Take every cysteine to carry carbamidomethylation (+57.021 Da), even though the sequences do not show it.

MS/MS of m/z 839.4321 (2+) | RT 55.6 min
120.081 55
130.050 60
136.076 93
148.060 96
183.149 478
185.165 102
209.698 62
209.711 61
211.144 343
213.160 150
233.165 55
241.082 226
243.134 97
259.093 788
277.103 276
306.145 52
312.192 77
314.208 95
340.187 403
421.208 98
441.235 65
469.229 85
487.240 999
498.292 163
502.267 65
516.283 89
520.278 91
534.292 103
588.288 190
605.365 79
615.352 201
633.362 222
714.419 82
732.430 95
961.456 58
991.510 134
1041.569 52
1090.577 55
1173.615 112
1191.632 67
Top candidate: LVTYGVVSGDVTPIEE
Estimated confidence: 99%
Mods: none; Elemental formula: C75H120N16O27; Mass error: -0.7 ppm; Intensity explained: 86%; Cleavages seen: 10 of 15; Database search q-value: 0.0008; Protein's organism: Synechocystis sp.; Measured neutral mass: 1676.850 Da; Residues whose order the peaks leave open: L1-V2, Y4-G5, S8-D10, P13-I14
Peaks accounted for: 130.050 [y(1)-H2O] | 136.076 [imm. Y] | 148.060 [y(1)] | 183.149 [internal PI-CO] | 185.165 [a(2)] | 211.144 [internal PI] | 213.160 [b(2)] | 243.134 [internal IE] | 259.093 [y(2)-H2O] | 277.103 [y(2)] | 312.192 [internal TPI] | 314.208 [b(3)] | 340.187 [internal PIE] | 421.208 [internal VTYG] | 441.235 [internal TPIE] | 469.229 [y(4)-H2O] | 487.240 [y(4)] | 516.283 [b(5)-H2O] | 534.292 [b(5)] | 588.288 [y(5)] | 605.365 [a(6)] | 615.352 [b(6)-H2O] | 633.362 [b(6)] | 714.419 [b(7)-H2O] | 732.430 [b(7)] | 991.510 [b(10)] | 1090.577 [b(11)] | 1173.615 [b(12)-H2O] | 1191.632 [b(12)]

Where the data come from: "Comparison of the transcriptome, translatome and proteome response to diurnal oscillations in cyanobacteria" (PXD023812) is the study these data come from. Organism(s): Synechocystis sp. PCC 6803 substr. GT-I. Experimental condition: strain: PCC 6803 substrain GT-I; material: cells; medium: BG-11; setting: turbidostat photobioreactor, artificial day-night light regime, 7% CO2. Digestion: trypsin. Which instrument and fragmentation? Q Exactive HF and HCD.